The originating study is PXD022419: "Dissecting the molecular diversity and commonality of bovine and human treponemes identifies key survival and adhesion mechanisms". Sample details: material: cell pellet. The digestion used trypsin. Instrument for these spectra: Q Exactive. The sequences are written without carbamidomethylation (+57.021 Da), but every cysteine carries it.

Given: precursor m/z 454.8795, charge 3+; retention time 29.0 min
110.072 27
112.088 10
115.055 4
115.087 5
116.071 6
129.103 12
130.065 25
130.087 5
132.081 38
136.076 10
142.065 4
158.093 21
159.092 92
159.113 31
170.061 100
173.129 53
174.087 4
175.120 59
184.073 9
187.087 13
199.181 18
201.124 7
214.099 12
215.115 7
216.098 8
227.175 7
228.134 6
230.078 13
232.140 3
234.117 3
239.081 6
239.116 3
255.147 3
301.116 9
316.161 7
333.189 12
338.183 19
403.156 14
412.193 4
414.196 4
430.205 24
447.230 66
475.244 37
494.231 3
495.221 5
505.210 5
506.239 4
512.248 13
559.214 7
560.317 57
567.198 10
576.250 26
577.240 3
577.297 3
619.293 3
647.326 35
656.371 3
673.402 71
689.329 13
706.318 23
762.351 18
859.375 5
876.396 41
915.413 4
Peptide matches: {"WNSVNDATHYR": "almost certain, 99%"}
Modifications: none
Calculated mass: 1361.6113 Da
Precursor error: +4.0 ppm
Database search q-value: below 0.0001
Source protein: FecR protein domain-containing protein (HMPREF9195_01861, A0AA87TEE5)
Order not fixed by the main ion series: W1-V4, A7-T8
Identified fragments:
mz,ion
110.072,imm H
112.088,imm R-NH3
136.076,imm Y
158.093,y1-NH3
159.092,imm W
175.120,y1
301.116,int(NDA)
338.183,y2
475.244,y3
647.326,y5
762.351,y6
859.375,y7-NH3
876.396,y7
Probably mixed in: M[Oxidation]KDNAILINTGR/3 at m/z 454.58, with y2 232.140, y3 333.189, y4 447.230, b4 505.210, y5 560.317, y6 673.402, b6 689.329